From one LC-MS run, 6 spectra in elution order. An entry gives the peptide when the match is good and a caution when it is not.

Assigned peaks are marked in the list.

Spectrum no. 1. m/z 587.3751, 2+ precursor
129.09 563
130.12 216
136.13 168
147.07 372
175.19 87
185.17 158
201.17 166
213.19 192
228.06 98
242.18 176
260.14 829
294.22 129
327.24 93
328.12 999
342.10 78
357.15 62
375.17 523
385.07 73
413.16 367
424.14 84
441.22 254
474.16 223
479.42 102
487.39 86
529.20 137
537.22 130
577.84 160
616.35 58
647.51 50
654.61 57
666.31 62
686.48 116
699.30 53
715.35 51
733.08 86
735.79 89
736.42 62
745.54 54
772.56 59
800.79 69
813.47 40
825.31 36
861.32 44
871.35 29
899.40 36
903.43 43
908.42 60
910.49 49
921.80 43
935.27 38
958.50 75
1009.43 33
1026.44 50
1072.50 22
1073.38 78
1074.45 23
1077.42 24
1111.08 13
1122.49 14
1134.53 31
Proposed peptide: no confident match

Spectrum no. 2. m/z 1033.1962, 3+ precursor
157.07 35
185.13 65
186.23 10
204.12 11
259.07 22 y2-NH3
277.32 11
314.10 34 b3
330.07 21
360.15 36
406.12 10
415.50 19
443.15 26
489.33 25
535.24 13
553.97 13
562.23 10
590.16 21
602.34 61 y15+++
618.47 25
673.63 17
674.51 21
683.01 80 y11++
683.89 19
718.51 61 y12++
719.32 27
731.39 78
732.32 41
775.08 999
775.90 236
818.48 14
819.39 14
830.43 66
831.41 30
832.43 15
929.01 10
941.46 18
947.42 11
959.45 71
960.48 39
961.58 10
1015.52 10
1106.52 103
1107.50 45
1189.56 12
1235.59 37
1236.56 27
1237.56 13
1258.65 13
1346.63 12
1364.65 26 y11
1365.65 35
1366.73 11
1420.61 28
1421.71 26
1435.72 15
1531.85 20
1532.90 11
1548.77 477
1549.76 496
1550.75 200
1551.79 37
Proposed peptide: AELSLHDLQERLQKAQEEHHTVEVEK as its M+1 isotope
Confidence: very low
Competing matches: GQGLVDETYIKQESNGKPPVKQTVEAQGP - very low
More than one sequence is compatible with the scan.

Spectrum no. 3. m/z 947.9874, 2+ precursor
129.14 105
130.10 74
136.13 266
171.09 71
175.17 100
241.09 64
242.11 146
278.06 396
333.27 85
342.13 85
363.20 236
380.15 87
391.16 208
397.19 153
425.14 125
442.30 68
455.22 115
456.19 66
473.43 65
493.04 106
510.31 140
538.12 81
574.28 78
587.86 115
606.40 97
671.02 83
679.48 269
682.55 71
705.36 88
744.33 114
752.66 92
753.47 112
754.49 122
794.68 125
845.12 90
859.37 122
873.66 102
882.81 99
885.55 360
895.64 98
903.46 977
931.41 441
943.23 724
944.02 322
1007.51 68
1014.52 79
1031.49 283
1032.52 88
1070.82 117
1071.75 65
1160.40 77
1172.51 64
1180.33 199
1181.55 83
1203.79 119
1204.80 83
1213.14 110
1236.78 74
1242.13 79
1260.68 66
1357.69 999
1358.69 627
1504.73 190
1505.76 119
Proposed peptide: not identified

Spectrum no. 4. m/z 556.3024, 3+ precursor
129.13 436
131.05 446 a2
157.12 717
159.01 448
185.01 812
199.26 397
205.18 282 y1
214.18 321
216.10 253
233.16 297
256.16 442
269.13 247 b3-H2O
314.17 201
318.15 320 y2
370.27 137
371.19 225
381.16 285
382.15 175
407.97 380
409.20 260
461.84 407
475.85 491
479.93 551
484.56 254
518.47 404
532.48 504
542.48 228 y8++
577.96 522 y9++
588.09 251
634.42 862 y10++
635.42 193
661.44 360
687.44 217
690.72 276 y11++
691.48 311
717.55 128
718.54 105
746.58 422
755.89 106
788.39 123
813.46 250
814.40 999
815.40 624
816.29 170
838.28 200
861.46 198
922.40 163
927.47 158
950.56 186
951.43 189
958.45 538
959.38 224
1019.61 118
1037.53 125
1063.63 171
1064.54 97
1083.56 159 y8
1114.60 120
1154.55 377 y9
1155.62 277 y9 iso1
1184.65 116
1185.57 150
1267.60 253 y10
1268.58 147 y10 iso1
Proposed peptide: ASQIIAEIRETHLW
Confidence: fairly high

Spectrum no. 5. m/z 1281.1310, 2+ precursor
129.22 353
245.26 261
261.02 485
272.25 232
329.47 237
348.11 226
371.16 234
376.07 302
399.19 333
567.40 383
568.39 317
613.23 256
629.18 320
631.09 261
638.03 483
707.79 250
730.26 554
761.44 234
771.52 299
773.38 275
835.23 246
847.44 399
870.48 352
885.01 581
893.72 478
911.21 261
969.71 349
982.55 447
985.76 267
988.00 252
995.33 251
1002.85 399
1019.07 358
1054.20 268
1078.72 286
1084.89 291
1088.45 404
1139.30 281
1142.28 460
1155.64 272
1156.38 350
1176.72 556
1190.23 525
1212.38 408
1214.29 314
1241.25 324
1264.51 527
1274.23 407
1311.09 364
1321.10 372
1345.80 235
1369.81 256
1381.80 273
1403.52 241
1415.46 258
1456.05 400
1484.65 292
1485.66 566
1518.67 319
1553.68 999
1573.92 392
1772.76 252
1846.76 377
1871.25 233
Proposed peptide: none found

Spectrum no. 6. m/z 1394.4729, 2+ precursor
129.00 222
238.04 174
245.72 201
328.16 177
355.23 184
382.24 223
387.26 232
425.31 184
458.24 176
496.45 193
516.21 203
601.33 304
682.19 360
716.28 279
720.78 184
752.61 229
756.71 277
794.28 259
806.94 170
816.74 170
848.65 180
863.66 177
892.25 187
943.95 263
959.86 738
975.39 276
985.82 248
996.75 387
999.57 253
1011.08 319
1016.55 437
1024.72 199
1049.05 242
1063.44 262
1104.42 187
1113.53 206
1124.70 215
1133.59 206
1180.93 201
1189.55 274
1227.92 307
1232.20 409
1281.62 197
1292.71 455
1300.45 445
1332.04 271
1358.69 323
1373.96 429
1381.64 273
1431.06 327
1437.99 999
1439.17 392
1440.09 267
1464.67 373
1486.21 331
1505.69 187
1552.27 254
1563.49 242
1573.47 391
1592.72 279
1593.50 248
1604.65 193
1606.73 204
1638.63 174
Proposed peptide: none found

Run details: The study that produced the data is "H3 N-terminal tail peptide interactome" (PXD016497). Sample organism: Xenopus laevis. Experimental condition: material: egg extract; extract: biotinylated H3.3 N-terminal tail peptide pull-down, streptavidin beads. Peptides were generated by digestion with trypsin. The mass spectrometer used was Orbitrap Fusion, with HCD as the fragmentation method. The fragment scans are low resolution (about ±0.5 m/z).